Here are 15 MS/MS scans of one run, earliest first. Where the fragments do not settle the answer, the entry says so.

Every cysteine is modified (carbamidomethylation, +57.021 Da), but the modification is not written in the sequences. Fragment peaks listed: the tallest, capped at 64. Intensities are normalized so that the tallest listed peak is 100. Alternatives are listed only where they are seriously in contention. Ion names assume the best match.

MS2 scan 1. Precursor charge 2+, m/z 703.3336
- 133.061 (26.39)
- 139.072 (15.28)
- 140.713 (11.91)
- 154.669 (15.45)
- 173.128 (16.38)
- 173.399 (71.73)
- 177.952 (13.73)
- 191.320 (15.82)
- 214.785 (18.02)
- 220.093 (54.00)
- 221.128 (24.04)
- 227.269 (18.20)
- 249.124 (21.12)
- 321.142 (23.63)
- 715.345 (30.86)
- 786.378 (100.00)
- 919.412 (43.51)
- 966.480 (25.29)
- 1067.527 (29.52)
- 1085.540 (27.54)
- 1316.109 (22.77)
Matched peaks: 133.061 is y(1); 220.093 is y(2); 321.142 is y(3); 249.124 is b(2); 715.345 is b(6); 786.378 is b(7); 1085.540 is b(10); 966.480 is b(9)-H2O; 1067.527 is b(10)-H2O; 221.128 is a(2)
Ranking:
1) TFITHDAPTTTSN (0.99)

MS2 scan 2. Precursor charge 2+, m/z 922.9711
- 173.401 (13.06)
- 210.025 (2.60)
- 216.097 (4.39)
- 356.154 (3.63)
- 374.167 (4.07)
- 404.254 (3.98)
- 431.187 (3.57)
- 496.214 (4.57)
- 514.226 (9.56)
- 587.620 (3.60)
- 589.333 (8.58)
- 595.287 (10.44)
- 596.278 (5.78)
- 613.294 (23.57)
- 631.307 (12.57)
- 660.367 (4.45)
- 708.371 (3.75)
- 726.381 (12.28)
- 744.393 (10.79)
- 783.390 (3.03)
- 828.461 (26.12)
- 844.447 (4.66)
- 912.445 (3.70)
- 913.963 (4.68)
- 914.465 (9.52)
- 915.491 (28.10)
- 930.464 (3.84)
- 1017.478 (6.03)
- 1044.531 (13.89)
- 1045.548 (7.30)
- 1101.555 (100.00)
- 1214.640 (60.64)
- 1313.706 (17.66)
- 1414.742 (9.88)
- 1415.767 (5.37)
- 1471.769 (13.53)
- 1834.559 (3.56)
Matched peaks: 404.254 is y(4); 589.333 is y(6); 660.367 is y(7); 828.461 is y(9); 915.491 is y(10); 1044.531 is y(11); 1101.555 is y(12); 1214.640 is y(13); 1313.706 is y(14); 1414.742 is y(15); 1471.769 is y(16); 374.167 is b(4); 431.187 is b(5); 631.307 is b(7); 744.393 is b(8); 930.464 is b(10); 1017.478 is b(11); 356.154 is b(4)-H2O; 514.226 is b(6)-H2O; 613.294 is b(7)-H2O; 726.381 is b(8)-H2O; 783.390 is b(9)-H2O; 912.445 is b(10)-H2O; 913.963 is precursor-H2O^2+; 914.465 is precursor-NH3^2+; 216.097 is int SQ
Ranking:
1) SASQGTVIGESPAAGQSVAK (0.99)

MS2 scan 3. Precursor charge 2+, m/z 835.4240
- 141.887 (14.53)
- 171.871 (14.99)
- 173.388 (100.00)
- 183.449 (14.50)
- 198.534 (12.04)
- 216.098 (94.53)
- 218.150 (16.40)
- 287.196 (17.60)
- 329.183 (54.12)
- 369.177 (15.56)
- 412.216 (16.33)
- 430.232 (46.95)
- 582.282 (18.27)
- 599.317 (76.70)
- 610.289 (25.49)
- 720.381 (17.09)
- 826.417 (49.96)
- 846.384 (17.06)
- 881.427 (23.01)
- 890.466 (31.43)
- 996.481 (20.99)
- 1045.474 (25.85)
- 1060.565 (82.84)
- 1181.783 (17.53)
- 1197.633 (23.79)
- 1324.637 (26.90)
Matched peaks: 218.150 is y(2); 890.466 is y(9); 1060.565 is y(11); 1197.633 is y(12); 599.317 is y(12)^2+; 720.381 is y(14)^2+; 610.289 is b(5); 996.481 is b(9); 1324.637 is b(13); 329.183 is y(3)-NH3; 826.417 is precursor-H2O^2+
Ranking:
1) TQ(deam)IQ(deam)HGISEGSLAQAK (0.90)

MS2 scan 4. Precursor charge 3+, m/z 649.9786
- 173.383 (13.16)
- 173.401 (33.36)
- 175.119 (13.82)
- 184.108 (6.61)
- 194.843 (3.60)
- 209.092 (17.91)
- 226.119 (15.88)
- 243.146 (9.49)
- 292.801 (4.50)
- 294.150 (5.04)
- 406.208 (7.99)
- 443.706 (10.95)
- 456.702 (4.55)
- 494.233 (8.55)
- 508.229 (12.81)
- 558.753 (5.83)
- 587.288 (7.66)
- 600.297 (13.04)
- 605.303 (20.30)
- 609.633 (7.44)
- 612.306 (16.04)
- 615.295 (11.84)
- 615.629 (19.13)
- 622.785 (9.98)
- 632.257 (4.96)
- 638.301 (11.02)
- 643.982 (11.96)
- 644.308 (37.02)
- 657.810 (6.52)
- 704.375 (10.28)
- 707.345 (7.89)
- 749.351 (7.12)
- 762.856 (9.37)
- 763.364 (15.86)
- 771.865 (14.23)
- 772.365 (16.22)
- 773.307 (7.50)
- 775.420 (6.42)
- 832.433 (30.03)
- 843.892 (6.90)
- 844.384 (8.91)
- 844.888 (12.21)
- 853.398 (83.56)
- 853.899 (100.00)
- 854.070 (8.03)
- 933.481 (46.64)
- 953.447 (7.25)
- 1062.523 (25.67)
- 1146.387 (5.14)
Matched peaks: 175.119 is y(1); 605.303 is y(4); 704.375 is y(5); 775.420 is y(6); 832.433 is y(7); 933.481 is y(8); 1062.523 is y(9); 600.297 is y(10)^2+; 657.810 is y(11)^2+; 707.345 is y(12)^2+; 771.865 is y(13)^2+; 853.398 is y(14)^2+; 243.146 is b(2); 406.208 is b(3); 749.351 is b(6); 443.706 is b(7)^2+; 508.229 is b(8)^2+; 558.753 is b(9)^2+; 622.785 is b(11)^2+; 294.150 is y(4)-H2O^2+; 762.856 is y(13)-H2O^2+; 844.384 is y(14)-H2O^2+; 844.888 is y(14)-NH3^2+; 226.119 is b(2)-NH3; 643.982 is precursor-H2O^3+; 644.308 is precursor-NH3^3+; 763.364 is y(13)-H2O^2+ iso1; 772.365 is y(13)^2+ iso1; 853.899 is y(14)^2+ iso1
Ranking:
1) NKYEVDHETGAVW(ox)LDR (0.70)

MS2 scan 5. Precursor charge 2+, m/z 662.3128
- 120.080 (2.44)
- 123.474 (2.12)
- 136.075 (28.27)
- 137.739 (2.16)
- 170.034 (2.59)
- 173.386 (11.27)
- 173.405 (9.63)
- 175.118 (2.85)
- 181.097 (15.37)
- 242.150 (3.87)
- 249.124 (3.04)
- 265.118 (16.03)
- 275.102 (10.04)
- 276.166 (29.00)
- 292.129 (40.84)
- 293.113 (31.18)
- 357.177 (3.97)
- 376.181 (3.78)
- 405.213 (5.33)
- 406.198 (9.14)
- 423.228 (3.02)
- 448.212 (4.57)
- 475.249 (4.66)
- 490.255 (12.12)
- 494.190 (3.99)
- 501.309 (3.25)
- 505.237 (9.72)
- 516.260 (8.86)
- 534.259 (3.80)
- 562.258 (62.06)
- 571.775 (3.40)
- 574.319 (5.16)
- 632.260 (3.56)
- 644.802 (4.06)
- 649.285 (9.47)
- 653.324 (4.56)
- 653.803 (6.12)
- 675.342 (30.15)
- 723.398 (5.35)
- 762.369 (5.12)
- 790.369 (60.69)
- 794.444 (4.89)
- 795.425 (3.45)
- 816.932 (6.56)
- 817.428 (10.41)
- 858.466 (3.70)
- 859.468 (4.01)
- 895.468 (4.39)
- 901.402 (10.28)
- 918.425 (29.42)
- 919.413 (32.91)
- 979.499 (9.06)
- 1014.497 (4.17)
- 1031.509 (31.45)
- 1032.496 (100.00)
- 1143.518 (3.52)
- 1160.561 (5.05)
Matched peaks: 175.118 is y(1); 276.166 is y(2); 448.212 is y(4); 505.237 is y(5); 562.258 is y(6); 675.342 is y(7); 790.369 is y(8); 919.413 is y(9); 1032.496 is y(10); 1160.561 is y(11); 292.129 is b(2); 405.213 is b(3); 534.259 is b(4); 649.285 is b(5); 762.369 is b(6); 901.402 is y(9)-H2O; 1143.518 is y(11)-NH3; 571.775 is y(11)-H2O^2+; 275.102 is b(2)-NH3; 632.260 is b(5)-NH3; 653.803 is precursor-NH3^2+; 242.150 is int QL; 136.075 is imm. Y
Ranking:
1) YQLQ(deam)DLGGGDTR (0.85)
2) YQ(deam)LQDLGGGDTR (0.10)

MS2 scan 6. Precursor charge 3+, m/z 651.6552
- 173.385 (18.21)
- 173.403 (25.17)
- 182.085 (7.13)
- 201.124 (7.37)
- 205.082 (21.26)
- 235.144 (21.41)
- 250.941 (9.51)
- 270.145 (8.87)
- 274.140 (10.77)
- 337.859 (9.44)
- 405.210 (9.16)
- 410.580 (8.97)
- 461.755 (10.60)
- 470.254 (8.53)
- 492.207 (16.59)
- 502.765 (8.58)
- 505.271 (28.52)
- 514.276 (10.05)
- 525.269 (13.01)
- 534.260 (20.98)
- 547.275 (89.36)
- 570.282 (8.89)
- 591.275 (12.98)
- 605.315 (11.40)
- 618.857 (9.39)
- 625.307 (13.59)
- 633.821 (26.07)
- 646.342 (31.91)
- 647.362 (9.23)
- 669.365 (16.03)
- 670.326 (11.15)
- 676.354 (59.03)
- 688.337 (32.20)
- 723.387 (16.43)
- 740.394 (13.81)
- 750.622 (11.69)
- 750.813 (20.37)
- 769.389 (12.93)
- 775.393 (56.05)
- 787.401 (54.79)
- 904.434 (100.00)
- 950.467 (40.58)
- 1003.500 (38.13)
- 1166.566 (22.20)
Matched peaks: 547.275 is y(5); 274.140 is y(5)^2+; 646.342 is y(6); 775.393 is y(7); 904.434 is y(8); 1003.500 is y(9); 1166.566 is y(10); 534.260 is b(5); 688.337 is b(7); 787.401 is b(8); 950.467 is b(9); 670.326 is b(7)-H2O; 769.389 is b(8)-H2O; 270.145 is int TAP
Ranking:
1) PTYTAPGVYVEEVPSSQ(deam)K (0.85)

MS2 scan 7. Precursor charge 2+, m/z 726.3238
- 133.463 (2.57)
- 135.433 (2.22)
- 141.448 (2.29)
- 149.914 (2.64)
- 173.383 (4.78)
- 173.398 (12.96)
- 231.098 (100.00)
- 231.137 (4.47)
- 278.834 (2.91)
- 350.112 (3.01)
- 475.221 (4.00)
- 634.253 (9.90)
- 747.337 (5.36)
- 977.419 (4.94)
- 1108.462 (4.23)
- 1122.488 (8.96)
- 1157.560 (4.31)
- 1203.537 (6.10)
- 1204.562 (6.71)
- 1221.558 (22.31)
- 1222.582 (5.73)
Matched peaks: 231.098 is y(2); 977.419 is y(9); 475.221 is b(4); 1122.488 is b(10); 1221.558 is b(11); 1203.537 is b(11)-H2O
Ranking:
1) MLTEIGSM(ox)ENVPD (0.65)

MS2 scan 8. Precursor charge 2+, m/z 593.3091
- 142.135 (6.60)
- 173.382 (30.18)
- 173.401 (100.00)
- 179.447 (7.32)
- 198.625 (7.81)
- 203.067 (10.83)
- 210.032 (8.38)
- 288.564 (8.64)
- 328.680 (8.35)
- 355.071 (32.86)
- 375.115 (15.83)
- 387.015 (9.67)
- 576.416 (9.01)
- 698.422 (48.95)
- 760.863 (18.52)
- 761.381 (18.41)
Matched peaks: 698.422 is y(6); 203.067 is b(2); 375.115 is b(4)
Ranking:
1) SDGDIPAELLR (0.85)

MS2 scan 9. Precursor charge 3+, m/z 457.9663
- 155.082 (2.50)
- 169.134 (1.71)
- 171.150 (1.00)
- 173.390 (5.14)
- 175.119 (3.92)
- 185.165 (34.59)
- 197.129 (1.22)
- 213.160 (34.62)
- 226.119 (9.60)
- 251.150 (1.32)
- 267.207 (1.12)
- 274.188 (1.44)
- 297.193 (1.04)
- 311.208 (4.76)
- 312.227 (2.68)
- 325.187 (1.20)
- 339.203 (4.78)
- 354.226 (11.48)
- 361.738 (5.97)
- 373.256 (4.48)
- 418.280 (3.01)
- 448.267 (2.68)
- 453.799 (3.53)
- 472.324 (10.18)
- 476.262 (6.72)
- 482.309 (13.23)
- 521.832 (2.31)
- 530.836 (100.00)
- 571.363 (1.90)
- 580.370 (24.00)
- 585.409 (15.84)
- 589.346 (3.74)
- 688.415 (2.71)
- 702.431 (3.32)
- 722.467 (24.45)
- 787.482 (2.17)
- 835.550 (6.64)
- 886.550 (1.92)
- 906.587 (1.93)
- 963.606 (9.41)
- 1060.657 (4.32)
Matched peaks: 175.119 is y(1); 274.188 is y(2); 373.256 is y(3); 472.324 is y(4); 585.409 is y(5); 722.467 is y(6); 361.738 is y(6)^2+; 835.550 is y(7); 418.280 is y(7)^2+; 906.587 is y(8); 453.799 is y(8)^2+; 963.606 is y(9); 482.309 is y(9)^2+; 1060.657 is y(10); 530.836 is y(10)^2+; 354.226 is y(10)^3+; 580.370 is y(11)^2+; 213.160 is b(2); 312.227 is b(3); 787.482 is b(8); 185.165 is a(2); 155.082 is int PG; 169.134 is int VP-CO; 197.129 is int VP; 226.119 is int PGA; 251.150 is int LH; 325.187 is int VPGA; 339.203 is int PGAL; 476.262 is int PGALH; 589.346 is int PGALHL
Ranking:
1) LVVPGALHLVVVR (0.99)

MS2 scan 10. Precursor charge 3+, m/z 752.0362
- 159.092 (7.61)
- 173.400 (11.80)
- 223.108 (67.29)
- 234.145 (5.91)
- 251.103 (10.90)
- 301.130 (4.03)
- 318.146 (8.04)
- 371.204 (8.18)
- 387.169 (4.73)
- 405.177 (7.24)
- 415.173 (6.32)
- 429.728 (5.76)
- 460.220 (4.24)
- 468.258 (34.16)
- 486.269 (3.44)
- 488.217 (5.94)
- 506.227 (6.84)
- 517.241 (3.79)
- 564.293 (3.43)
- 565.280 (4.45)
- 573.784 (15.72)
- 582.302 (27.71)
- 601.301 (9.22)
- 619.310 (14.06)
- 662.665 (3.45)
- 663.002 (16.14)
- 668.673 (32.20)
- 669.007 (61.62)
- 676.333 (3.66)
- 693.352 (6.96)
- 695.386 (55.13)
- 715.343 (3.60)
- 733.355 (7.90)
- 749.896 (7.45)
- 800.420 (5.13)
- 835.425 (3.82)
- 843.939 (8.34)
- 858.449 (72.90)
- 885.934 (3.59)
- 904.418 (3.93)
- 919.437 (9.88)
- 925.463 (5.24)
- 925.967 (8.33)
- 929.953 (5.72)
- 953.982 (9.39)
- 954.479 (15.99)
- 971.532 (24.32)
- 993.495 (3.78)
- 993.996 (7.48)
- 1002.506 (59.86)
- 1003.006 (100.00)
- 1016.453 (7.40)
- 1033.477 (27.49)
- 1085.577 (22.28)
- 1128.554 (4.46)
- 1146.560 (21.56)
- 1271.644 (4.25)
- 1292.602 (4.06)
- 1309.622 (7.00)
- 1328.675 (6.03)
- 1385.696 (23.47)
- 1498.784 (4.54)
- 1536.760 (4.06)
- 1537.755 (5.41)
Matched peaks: 234.145 is y(2); 371.204 is y(3); 468.258 is y(4); 582.302 is y(5); 695.386 is y(6); 858.449 is y(7); 429.728 is y(7)^2+; 971.532 is y(8); 486.269 is y(8)^2+; 1085.577 is y(9); 1328.675 is y(11); 1385.696 is y(12); 693.352 is y(12)^2+; 1498.784 is y(13); 749.896 is y(13)^2+; 800.420 is y(14)^2+; 843.939 is y(15)^2+; 925.463 is y(16)^2+; 953.982 is y(17)^2+; 1002.506 is y(18)^2+; 668.673 is y(18)^3+; 251.103 is b(2); 405.177 is b(4); 564.293 is y(5)-H2O; 835.425 is y(15)-NH3^2+; 993.495 is y(18)-H2O^2+; 993.996 is y(18)-NH3^2+; 387.169 is b(4)-H2O; 223.108 is a(2); 301.130 is int WN; 318.146 is int YPG; 415.173 is int GGWN; 506.227 is int PGYST; 619.310 is int PGYSTI; 159.092 is imm. W; 669.007 is y(18)^3+ iso1; 925.967 is y(16)^2+ iso1; 954.479 is y(17)^2+ iso1; 1003.006 is y(18)^2+ iso1
Ranking:
1) SYPGYSTIGGWNLYINPHSK (0.99)

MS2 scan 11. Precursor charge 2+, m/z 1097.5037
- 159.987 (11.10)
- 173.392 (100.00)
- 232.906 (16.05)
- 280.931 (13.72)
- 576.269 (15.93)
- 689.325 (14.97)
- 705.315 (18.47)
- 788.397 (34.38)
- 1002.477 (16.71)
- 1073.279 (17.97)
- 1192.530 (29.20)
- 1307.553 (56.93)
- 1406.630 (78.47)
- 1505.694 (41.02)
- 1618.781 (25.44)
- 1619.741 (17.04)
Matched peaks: 576.269 is y(6); 705.315 is y(7); 1192.530 is y(11); 1307.553 is y(12); 1406.630 is y(13); 1505.694 is y(14); 1618.781 is y(15); 689.325 is b(6); 788.397 is b(7); 1002.477 is b(9)
Ranking:
1) M(ox)GEIELVVDCDVIQ(deam)ADGGTR (0.90)

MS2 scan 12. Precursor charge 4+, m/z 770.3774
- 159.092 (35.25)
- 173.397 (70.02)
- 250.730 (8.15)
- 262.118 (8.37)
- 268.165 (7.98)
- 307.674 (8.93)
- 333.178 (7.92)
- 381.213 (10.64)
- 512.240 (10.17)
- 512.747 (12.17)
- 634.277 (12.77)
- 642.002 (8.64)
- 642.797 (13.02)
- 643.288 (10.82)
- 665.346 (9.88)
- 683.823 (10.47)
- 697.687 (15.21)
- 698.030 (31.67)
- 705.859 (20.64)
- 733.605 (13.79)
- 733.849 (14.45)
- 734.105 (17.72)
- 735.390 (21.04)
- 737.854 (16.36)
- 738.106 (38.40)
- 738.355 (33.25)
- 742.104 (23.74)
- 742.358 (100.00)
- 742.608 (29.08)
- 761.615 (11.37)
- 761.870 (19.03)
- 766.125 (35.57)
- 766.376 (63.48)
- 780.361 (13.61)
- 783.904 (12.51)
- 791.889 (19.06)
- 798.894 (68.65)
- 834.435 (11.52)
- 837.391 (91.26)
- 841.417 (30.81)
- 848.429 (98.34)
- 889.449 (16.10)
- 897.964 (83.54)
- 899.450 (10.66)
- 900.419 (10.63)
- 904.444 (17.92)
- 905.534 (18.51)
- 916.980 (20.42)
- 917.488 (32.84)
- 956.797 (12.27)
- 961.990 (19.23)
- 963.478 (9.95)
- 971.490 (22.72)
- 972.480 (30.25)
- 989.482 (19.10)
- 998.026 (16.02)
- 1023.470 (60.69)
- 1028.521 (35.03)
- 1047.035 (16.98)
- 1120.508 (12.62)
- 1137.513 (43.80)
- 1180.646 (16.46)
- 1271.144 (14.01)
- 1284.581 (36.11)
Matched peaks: 381.213 is y(3); 665.346 is y(5); 333.178 is y(5)^2+; 780.361 is y(6); 837.391 is y(7); 1023.470 is y(8); 512.240 is y(8)^2+; 1137.513 is y(9); 1284.581 is y(10); 642.797 is y(10)^2+; 956.797 is y(25)^3+; 742.104 is y(26)^4+; 268.165 is b(3); 705.859 is b(14)^2+; 798.894 is b(15)^2+; 848.429 is b(16)^2+; 897.964 is b(17)^2+; 971.490 is b(18)^2+; 1028.521 is b(19)^2+; 634.277 is y(10)-NH3^2+; 683.823 is y(11)-NH3^2+; 889.449 is b(17)-NH3^2+; 766.125 is precursor-NH3^4+; 262.118 is int FN; 159.092 is imm. W; 512.747 is y(8)^2+ iso1; 766.376 is precursor-NH3^4+ iso1
Ranking:
1) LPGTTASTN(deam)NARPQWVVFNWGDFHSFK (0.40)
2) LPGTTASTNN(deam)ARPQWVVFNWGDFHSFK (0.30)
3) LPGTTASTNNARPQ(deam)WVVFNWGDFHSFK (0.15)

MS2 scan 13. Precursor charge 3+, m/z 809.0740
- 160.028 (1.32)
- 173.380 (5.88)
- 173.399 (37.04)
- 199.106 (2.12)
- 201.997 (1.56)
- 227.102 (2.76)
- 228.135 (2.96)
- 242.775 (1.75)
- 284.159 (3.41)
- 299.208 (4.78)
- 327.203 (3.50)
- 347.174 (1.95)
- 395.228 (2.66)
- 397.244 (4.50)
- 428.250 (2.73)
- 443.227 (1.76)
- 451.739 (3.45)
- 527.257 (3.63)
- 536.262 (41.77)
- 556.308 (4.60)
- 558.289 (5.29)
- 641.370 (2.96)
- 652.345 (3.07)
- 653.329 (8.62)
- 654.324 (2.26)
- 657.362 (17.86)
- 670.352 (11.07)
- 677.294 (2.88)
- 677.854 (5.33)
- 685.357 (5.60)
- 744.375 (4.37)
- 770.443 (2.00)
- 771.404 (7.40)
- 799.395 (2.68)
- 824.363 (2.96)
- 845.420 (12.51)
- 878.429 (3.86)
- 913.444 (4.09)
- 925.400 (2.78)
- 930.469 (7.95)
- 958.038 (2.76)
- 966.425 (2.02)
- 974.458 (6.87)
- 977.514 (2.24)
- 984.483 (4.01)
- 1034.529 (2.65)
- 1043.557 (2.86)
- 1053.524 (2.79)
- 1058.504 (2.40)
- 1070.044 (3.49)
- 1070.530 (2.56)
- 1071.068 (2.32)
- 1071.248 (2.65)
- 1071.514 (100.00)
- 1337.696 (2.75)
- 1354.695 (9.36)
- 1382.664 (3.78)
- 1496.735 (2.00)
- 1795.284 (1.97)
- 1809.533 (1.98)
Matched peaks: 395.228 is y(3); 558.289 is y(4); 744.375 is y(5); 845.420 is y(6); 974.458 is y(7); 1071.514 is y(8); 536.262 is y(8)^2+; 1382.664 is y(11); 878.429 is y(14)^2+; 228.135 is b(3); 327.203 is b(4); 428.250 is b(5); 556.308 is b(6); 670.352 is b(7); 930.469 is b(9); 1043.557 is b(10); 1354.695 is b(13); 527.257 is y(8)-H2O^2+; 652.345 is b(7)-H2O; 653.329 is b(7)-NH3; 913.444 is b(9)-NH3; 299.208 is a(4); 199.106 is int TP; 227.102 is int PE; 443.227 is int VTQN; 677.294 is int PETWY; 685.357 is int PYLN(-nh3)LT; 824.363 is int PETWYF
Ranking:
1) LGGVTQNPYLN(-nh3)LTPETWYFTK (0.70)

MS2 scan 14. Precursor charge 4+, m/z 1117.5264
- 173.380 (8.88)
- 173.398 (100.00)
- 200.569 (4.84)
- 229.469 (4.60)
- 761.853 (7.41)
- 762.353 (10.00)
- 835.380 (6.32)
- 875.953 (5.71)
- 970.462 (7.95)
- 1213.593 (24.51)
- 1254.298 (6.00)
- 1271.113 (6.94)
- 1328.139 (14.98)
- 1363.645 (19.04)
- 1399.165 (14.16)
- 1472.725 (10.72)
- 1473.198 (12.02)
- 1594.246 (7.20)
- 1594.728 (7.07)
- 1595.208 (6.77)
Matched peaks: 970.462 is y(16)^2+; 1213.593 is y(20)^2+; 1271.113 is y(21)^2+; 1328.139 is y(22)^2+; 1363.645 is y(23)^2+; 1399.165 is y(24)^2+; 1472.725 is y(25)^2+; 1594.246 is y(28)^2+; 761.853 is b(15)^2+; 835.380 is b(16)^2+; 1594.728 is b(30)-NH3^2+; 762.353 is b(15)^2+ iso1
Ranking:
1) LHEPVEGVESTTGDAFAANDPYLLAWVHNAMVESVCFAYR at M+1 (0.60)

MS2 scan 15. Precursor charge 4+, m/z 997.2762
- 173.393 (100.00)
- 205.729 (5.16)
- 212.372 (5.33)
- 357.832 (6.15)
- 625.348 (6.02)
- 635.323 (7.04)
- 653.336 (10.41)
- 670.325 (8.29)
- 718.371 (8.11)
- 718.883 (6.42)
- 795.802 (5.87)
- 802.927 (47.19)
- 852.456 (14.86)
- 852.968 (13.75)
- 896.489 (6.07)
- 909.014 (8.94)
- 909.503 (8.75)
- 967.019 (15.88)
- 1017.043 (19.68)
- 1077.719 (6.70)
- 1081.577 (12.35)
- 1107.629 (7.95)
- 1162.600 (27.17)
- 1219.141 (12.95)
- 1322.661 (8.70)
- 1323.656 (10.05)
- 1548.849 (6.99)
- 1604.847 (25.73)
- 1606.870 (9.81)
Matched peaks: 1107.629 is y(9); 1604.847 is y(14); 802.927 is y(14)^2+; 852.456 is y(15)^2+; 909.014 is y(16)^2+; 1017.043 is y(18)^2+; 1162.600 is y(20)^2+; 1219.141 is y(21)^2+; 653.336 is b(6); 1322.661 is b(13); 635.323 is b(6)-H2O; 1323.656 is b(13) iso1
Ranking:
1) AGLFTYPALMAADILLYQTDLVPVGEDQIQHIELAR at M+1 (0.90)

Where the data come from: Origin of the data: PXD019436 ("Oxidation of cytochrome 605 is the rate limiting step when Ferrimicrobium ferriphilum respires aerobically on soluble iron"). Sampled organism(s): Ferrimicrobium acidiphilum DSM 19497. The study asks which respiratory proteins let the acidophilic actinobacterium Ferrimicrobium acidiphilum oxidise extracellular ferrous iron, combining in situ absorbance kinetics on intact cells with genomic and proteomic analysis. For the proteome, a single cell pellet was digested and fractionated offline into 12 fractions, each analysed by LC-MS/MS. Cleavage enzyme: trypsin. The mass spectrometer used was Orbitrap Fusion, with HCD as the fragmentation method.